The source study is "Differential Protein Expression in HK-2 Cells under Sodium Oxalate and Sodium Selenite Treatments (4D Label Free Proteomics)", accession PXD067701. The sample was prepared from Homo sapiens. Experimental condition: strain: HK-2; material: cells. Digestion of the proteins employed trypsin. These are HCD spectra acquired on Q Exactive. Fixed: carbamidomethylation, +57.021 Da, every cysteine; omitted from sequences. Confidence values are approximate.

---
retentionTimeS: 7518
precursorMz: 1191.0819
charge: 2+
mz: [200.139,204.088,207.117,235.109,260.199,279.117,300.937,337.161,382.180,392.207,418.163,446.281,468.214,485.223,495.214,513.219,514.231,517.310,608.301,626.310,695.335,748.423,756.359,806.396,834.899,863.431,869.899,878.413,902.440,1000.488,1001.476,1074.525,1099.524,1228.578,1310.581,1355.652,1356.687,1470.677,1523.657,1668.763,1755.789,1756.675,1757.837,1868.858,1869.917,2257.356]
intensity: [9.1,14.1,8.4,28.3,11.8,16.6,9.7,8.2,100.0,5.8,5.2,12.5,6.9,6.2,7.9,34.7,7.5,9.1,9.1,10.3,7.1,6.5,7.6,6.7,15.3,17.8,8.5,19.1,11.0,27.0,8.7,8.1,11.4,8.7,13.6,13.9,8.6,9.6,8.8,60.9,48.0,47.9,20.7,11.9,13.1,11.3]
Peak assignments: 382.180 is b3, 1668.763 is y13, 513.219 is b4, 235.109 is b2, 1000.488 is y7, 878.413 is y14^2, 863.431 is y6, 279.117 is internal FM, 834.899 is y13^2, 1355.652 is y10, 446.281 is y3, 260.199 is y2, 626.310 is b5, 1470.677 is y11, 608.301 is b5-H2O, 517.310 is y4, 869.899 is y14-NH3^2, 207.117 is a2, 495.214 is b4-H2O, 695.335 is b6-H2O, 485.223 is a4
Leading candidate: SFFMISPTDQQVHCWAWLK
Conf.: 99%
Next best: n/a
Modifications: only the fixed ones
Matched intensity: 58%
Cleavages seen: 12 of 18
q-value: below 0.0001
Source protein: Pyruvate dehydrogenase phosphatase regulatory subunit, mitochondrial (PDPR, Q8NCN5)
Residues: 585-603
Taxon: Homo sapiens
Order taken from the database: S1-F2, P7-T8, Q10-V12, C14-W15, L18-K19